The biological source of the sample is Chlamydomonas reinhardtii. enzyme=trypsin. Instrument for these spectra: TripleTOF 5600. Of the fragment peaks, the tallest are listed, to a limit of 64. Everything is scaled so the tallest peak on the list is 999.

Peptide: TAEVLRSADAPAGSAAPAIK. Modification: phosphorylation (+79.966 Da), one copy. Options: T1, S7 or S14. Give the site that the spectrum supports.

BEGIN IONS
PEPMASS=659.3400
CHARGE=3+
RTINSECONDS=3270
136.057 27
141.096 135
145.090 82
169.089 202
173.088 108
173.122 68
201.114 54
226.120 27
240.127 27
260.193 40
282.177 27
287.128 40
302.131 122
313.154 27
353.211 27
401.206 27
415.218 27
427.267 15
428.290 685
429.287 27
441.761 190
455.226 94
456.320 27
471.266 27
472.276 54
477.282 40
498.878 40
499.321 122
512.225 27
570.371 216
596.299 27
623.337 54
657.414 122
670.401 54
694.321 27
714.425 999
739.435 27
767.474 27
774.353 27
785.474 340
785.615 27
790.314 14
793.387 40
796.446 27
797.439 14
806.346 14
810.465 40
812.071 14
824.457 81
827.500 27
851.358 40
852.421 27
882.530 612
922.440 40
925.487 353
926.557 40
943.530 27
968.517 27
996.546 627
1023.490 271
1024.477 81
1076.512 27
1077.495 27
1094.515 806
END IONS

The ion evidence from b3 at 302.131, b4 at 401.206 and b6 at 670.401 matches a modified S7 and not a modification on T1. Placement on S7 fits y10++ at 441.761, y8 at 714.425 and b10 at 1094.515; placement on S14 does not. The site is S7: TAEVLRS[Phospho]ADAPAGSAAPAIK.

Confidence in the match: confident, 99%
Annotated peaks: 714.425 y8, 1094.515 b10, 428.290 y4, 925.487 b9-H3PO4, 570.371 y6, 441.761 y10++, 302.131 b3, 499.321 y5, 455.226 internal PAGSAA, 670.401 b6, 260.193 y2, 477.282 y11++, 810.465 b8-H3PO4, 226.120 internal PAG, 313.154 internal PAGS, 401.206 b4, 512.225 b9++